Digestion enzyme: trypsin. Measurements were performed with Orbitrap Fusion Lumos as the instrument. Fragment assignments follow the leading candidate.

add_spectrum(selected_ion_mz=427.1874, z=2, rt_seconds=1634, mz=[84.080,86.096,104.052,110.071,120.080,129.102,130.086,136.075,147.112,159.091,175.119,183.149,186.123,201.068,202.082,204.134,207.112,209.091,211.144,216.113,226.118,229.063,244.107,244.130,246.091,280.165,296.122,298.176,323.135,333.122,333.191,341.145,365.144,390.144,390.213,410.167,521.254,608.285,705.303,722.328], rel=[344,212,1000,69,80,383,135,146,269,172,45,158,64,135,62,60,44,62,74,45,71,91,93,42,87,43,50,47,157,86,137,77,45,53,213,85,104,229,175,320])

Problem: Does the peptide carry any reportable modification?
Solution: No, there is none to report.

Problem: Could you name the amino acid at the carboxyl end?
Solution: Lysine, symbol K.

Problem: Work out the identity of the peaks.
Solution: 147.112: y_1, 333.191: y_2, 390.213: y_3, 521.254: y_4, 608.285: y_5, 722.328: y_6, 246.091: b_2, 333.122: b_3, 129.102: y_1-H2O, 130.086: y_1-NH3, 705.303: y_6-NH3, 229.063: b_2-NH3, 202.082: internal NS, 216.113: internal GW-CO, 244.107: internal GW, 390.144: internal NSMG, 84.080: imm. K-NH3, 104.052: imm. M, 159.091: imm. W

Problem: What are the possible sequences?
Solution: MNSMGWK
Conf.: high, 99%

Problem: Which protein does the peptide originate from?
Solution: Exo-alpha-sialidase (PIOMA14_I_1239, A0A0S3UJS5), residues 451 to 457 (other genes whose proteins hold it: 10).

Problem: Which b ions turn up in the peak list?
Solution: b2 and b3.

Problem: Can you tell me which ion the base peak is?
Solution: m/z: 104.052 | Ion: imm. M | Description: the immonium ion of methionine